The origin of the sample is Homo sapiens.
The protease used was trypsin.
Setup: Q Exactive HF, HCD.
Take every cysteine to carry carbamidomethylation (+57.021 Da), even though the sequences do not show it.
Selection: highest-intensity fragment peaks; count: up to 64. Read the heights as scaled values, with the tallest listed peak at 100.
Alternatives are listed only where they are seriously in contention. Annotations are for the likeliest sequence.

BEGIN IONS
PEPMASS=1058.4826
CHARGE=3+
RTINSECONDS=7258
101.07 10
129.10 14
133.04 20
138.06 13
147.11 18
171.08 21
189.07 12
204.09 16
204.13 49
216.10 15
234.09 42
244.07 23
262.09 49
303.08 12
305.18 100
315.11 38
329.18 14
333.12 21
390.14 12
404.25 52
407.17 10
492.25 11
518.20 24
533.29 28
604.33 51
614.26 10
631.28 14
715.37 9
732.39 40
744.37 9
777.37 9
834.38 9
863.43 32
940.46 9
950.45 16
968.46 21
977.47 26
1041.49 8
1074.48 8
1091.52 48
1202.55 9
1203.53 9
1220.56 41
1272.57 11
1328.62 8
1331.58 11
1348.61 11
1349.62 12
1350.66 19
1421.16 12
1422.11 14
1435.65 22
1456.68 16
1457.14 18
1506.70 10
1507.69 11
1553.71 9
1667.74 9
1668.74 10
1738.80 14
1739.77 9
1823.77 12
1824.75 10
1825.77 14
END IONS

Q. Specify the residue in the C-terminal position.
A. K = lysine.

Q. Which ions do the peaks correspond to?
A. 147.11 y1 +K | 204.13 y2 +G | 305.18 y3 +T | 404.25 y4 +V | 533.29 y5 +E | 604.33 y6 +A | 732.39 y7 +Q | 863.43 y8 +M | 977.47 y9 +N | 1091.52 y10 +N | 1220.56 y11 +E | 1348.61 y12 +Q | 1435.65 y13 +S | 1506.70 y14 +A | 1823.77 y17 +SDD | 1328.62 y24++ | 1421.16 y26++ +GQ | 1456.68 y27++ +A | 262.09 b2 +CT | 333.12 b3 +A | 390.14 b4 +G | 518.20 b5 +Q | 631.28 b6 +I | 744.37 b7 +L | 968.46 b9 +SH | 1350.66 b12 +PWV | 1667.74 b15 +SDD | 834.38 b15++ | 1738.80 b16 +A | 129.10 y1-H2O | 715.37 y7-NH3 | 1074.48 y10-NH3 | 1202.55 y11-H2O | 1203.53 y11-NH3 | 1331.58 y12-NH3 | 244.07 b2-H2O | 315.11 b3-H2O | 614.26 b6-NH3 | 950.45 b9-H2O | 133.04 a1 | 234.09 a2 | 940.46 a9 | 216.10 int(SQ) | 101.07 Imm-Q | 1349.62 y12 iso1 | 1507.69 y14 iso1 | 1668.74 b15 iso1

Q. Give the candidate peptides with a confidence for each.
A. {"CTAGQILSHPWVSDDASQENNMQAEVTGK": "99%"}

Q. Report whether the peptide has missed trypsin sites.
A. Missed cleavages: none.